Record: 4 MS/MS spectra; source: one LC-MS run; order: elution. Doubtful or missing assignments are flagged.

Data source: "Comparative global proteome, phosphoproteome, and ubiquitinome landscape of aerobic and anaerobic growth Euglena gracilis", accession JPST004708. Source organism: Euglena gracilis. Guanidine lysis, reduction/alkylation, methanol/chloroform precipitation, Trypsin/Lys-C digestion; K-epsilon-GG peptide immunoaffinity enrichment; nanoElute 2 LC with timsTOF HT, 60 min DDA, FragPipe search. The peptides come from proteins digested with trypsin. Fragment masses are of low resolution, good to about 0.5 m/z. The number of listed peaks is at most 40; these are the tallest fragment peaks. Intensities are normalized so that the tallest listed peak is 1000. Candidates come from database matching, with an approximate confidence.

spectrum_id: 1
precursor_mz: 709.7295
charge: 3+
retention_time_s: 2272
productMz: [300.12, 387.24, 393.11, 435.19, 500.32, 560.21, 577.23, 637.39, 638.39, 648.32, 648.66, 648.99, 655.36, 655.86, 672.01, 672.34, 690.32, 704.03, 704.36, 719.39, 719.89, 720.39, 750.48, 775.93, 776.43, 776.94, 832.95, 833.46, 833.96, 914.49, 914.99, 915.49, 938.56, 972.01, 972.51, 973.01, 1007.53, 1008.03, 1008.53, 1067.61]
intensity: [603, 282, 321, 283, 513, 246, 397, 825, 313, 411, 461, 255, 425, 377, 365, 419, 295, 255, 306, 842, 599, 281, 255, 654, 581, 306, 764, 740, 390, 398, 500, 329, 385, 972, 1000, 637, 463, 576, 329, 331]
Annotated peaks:
387.24 y3
500.32 y4
637.39 y5
750.48 y6
938.56 y8
1067.61 y9
655.36 y10++
719.39 y11++
775.93 y12++
832.95 y13++
914.99 y14++
972.51 y15++
648.66 y15+++
1008.03 y16++
672.01 y16+++
300.12 b3
577.23 b5
690.32 b6
560.21 b5-NH3
435.19 a4
704.03 prec-H2O+++
638.39 y5 isotope
Candidates:
#1 LADYNIQK(+114.04)ESTLHLVLR (confidence 0.99)
Modified residues: a diglycine remnant of ubiquitin on K8
From protein: Ubiquitin-ribosomal protein eL40 fusion protein (A0A7L5NVQ0)
Observed mass: 2126.167 Da
Order taken from the database: S10-T11, V15-R17

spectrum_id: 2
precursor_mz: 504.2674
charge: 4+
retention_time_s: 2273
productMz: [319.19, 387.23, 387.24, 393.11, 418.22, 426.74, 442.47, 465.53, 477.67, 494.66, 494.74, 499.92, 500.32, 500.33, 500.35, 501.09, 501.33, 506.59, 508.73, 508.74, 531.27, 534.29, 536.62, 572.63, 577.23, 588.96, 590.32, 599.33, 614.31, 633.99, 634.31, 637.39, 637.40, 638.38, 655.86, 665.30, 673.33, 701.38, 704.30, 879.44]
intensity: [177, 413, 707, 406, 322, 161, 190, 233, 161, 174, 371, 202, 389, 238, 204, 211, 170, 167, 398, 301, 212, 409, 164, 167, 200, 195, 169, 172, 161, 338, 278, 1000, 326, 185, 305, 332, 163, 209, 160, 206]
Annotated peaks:
387.24 y3
500.32 y4
637.39 y5
319.19 y5++
534.29 y9++
655.86 y10++
577.23 b5
614.31 b15+++
Candidates:
#1 ADYNIQK(+114.04)ESTLHLVLR (confidence 0.99)
Modified residues: a diglycine remnant of ubiquitin on K7
From protein: Ubiquitin-ribosomal protein eL40 fusion protein (A0A7L5NVQ0)
Observed mass: 2013.040 Da
Order taken from the database: A1-I5, E8-L11, V14-L15

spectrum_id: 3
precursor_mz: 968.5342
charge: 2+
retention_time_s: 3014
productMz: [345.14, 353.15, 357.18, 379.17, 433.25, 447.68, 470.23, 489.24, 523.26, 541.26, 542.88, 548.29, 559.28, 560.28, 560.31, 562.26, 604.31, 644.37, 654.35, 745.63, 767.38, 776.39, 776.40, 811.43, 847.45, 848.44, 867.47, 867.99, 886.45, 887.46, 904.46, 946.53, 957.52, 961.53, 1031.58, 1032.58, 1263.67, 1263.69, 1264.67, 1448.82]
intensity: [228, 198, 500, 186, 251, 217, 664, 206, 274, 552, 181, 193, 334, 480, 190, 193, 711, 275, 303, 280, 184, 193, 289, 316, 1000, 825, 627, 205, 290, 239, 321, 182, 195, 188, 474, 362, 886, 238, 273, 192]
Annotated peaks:
433.25 y4
548.29 y5
848.44 y9
961.53 y10
1032.58 y11
1264.67 y13
1448.82 y15
811.43 y17++
867.47 y18++
559.28 b6
904.46 b9
470.23 b5-H2O
541.26 b6-H2O
654.35 b7-H2O
886.45 b9-H2O
957.52 b10-H2O
644.37 a7
Candidates:
#1 TTLTAAITMALAATGN(+0.98)SKAK (confidence 0.45)
#2 TTLTAAITMALAATGNSKAK picked at isotope +1 (confidence 0.40)
From protein: Elongation factor Tu, chloroplastic (tufA, P02991)
Observed mass: 1935.054 Da

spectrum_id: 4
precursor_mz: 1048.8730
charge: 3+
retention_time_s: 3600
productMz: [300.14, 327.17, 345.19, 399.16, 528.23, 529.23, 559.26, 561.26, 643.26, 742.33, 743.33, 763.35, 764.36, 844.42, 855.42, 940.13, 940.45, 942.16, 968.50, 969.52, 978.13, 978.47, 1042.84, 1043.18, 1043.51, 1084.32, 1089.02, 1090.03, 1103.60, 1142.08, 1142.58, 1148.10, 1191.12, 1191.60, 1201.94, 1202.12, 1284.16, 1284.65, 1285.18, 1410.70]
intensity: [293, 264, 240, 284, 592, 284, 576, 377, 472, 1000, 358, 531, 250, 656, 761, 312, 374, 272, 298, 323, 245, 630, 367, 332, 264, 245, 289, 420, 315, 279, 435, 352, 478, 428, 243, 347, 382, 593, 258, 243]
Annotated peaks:
528.23 y4
643.26 y5
742.33 y6
855.42 y7
968.50 y8
1084.32 y18++
1142.08 y19++
1191.60 y20++
1284.65 y21++
940.45 y23+++
978.47 y24+++
327.17 b3
763.35 b6
1089.02 b18++
1202.12 b20++
559.26 b5-H2O
844.42 b7-H2O
1042.84 prec-H2O+++
743.33 y6 isotope
764.36 b6 isotope
Candidates:
#1 VLNSYWVN(+0.98)ADAIYKYFEVILVDPM(+15.99)HK (confidence 0.70)
#2 VLNSYWVNADAIYKYFEVILVDPM(+15.99)HK picked at isotope +1 (confidence 0.10)
#3 VLN(+0.98)SYWVNADAIYKYFEVILVDPM(+15.99)HK (confidence 0.05)
From protein: Ribosomal protein L15 (A0A7L5NT13)
Observed mass: 3143.597 Da